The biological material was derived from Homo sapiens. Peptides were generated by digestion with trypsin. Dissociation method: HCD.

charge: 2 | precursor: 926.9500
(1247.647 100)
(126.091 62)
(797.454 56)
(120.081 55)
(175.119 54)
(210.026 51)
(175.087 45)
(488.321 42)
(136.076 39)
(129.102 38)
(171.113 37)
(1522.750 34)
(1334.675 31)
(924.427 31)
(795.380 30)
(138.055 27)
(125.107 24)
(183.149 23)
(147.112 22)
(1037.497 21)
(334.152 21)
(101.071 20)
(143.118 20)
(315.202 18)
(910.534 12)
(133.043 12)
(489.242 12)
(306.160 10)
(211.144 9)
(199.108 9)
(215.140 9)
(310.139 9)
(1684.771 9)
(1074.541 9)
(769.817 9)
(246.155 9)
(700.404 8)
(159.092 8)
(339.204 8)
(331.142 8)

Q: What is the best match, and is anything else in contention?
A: (+42.01)-KC(+57.02)STSPLLEAC(+57.02)EFLR - confident, 99%

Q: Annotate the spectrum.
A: y1 175.119; y6 795.380; y7 924.427; y8 1037.497; y10 1247.647; y11 1334.675; y13 1522.750; b1 171.113; b2 331.142; a1 143.118; int PL-CO 183.149; int PL 211.144; immonium F 120.081; immonium C(cam) 133.043

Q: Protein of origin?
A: Lactotransferrin (LTF, P02788), residues 695 to 709.

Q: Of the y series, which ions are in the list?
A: y1, y6, y7, y8, y10, y11 and y13.

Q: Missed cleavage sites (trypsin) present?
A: The sequence shows 1: after K1.